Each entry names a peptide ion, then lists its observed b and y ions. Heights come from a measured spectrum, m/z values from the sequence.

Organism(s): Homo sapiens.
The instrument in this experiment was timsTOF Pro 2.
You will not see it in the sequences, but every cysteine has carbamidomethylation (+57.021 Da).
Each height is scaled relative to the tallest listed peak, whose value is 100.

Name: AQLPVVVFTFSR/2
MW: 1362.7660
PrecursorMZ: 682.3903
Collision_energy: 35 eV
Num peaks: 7
313.187 60 b3
657.336 100 y5
756.404 12 y6
855.472 43 y7
954.541 11 y8
1051.594 98 y9
1164.678 50 y10

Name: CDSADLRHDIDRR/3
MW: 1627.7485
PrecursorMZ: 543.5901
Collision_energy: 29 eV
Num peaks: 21
276.065 65 b2
280.169 100 y4++
331.220 82 y2
337.683 29 y5++
363.097 43 b3
406.212 14 y6++
409.677 75 b7++
446.247 11 y3
484.263 80 y7++
535.720 67 b9++
540.805 47 y8++
549.161 11 b5
598.318 37 y9++
633.837 23 y10++
649.775 53 b11++
674.358 22 y5
677.353 92 y11++
727.826 11 b12++
734.866 43 y12++
818.346 49 b7
1070.432 28 b9

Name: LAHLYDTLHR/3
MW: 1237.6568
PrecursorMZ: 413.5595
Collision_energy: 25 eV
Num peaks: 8
312.178 48 y2
322.187 100 b3
357.184 65 b6++
425.262 48 y3
526.310 48 y4
641.337 94 y5
804.400 76 y6
917.484 37 y7

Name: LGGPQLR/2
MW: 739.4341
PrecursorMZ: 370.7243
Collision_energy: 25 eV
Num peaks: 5
288.203 23 y2
453.246 10 b5
513.314 43 y4
570.336 43 y5
627.357 100 y6